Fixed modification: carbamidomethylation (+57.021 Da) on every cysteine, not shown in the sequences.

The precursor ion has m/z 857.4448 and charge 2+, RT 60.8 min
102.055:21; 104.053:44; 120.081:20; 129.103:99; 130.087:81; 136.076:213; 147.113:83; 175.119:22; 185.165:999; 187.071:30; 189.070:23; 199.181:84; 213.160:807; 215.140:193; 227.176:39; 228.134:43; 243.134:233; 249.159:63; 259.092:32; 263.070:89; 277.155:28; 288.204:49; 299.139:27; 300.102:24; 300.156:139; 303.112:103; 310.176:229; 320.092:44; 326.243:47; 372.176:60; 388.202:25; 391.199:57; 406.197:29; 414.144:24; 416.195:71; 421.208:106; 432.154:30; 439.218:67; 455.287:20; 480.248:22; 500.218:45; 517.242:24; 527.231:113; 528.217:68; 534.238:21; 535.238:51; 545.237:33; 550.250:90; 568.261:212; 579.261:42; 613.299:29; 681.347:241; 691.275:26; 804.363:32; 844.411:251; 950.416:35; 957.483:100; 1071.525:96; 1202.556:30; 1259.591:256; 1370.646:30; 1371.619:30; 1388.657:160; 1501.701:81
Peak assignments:
- 147.113: y1 +K
- 310.176: y2 +Y
- 439.218: y3 +E
- 568.261: y4 +E
- 681.347: y5 +I
- 844.411: y6 +Y
- 957.483: y7 +L
- 1071.525: y8 +N
- 1259.591: y10 +GM
- 1388.657: y11 +E
- 1501.701: y12 +I
- 213.160: b2 +VI
- 326.243: b3 +I
- 455.287: b4 +E
- 129.103: y1-H2O
- 130.087: y1-NH3
- 421.208: y3-H2O
- 550.250: y4-H2O
- 1370.646: y11-H2O
- 1371.619: y11-NH3
- 185.165: a2
- 187.071: int(EG)
- 189.070: int(GM)
- 199.181: int(II-CO)
- 215.140: int(IE-CO)
- 227.176: int(II)
- 228.134: int(NL)
- 243.134: int(IE)
- 249.159: int(LY-CO)
- 259.092: int(EE)
- 277.155: int(LY)
- 300.156: int(IEG)
- 303.112: int(GMN)
- 372.176: int(IEE)
- 391.199: int(NLY)
- 406.197: int(YIE)
- 416.195: int(GMNL)
- 432.154: int(EGMN)
- 535.238: int(YIEE)
- 102.055: immonium E
- 104.053: immonium M
- 136.076: immonium Y
Putative peptide: VIIEGMNLYIEEYK (confidence 0.99)
Monoisotopic mass: 1712.8695 Da
Precursor mass error: +3.2 ppm
Intensity explained: 87%
Neutral mass: 1712.875 Da
Order taken from the database: V1-I2, G5-M6

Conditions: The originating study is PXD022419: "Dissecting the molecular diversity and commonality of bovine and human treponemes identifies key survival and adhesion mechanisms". Digestion protease: trypsin. Instrument | Q Exactive.